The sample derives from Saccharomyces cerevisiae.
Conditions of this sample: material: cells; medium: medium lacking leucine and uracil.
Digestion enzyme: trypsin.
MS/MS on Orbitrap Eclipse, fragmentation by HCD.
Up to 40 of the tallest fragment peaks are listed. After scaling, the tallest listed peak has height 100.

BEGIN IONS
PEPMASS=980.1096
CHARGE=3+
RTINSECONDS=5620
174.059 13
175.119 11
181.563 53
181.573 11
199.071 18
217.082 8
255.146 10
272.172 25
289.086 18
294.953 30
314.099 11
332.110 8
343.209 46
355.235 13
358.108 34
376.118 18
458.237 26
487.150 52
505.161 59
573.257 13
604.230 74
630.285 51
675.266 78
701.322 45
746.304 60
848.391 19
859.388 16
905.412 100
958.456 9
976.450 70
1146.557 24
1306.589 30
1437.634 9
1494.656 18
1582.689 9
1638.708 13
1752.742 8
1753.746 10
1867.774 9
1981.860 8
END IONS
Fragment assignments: 175.119 -> y1 | 272.172 -> y2 | 343.209 -> y3 | 458.237 -> y4 | 630.285 -> y6 | 701.322 -> y7 | 848.391 -> y8 | 905.412 -> y9 | 976.450 -> y10 | 1146.557 -> y11 | 1306.589 -> y12 | 1437.634 -> y13 | 1494.656 -> y14 | 1638.708 -> y16 | 1752.742 -> y17 | 1867.774 -> y18 | 174.059 -> b1 | 289.086 -> b2 | 376.118 -> b3 | 505.161 -> b4 | 604.230 -> b5 | 675.266 -> b6 | 746.304 -> b7 | 859.388 -> b8 | 958.456 -> b9 | 255.146 -> y2-NH3 | 358.108 -> b3-H2O | 487.150 -> b4-H2O | 199.071 -> internal SE-H2O | 217.082 -> internal SE | 314.099 -> internal DSE-H2O | 332.110 -> internal DSE | 355.235 -> internal VAAL | 1753.746 -> y17 isotope
Possible sequences:
* (ac)-MDSEVAALVIDNGSGMC(cam)K(ac)AGFAGDDAPR - 0.99
Modified residues: acetylation on the N-terminus, carbamidomethylation on C17 and acetylation on K18
Chemical formula: C121H192N34O45S3
Intensity explained: 89%
Cleavages seen: 25 of 27
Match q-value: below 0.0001
Source protein: Actin (ACT1, P60010)
Position in protein: 1-28
Measured neutral mass: 2937.307 Da
Residues whose order the peaks leave open: G13-S14, G23-D24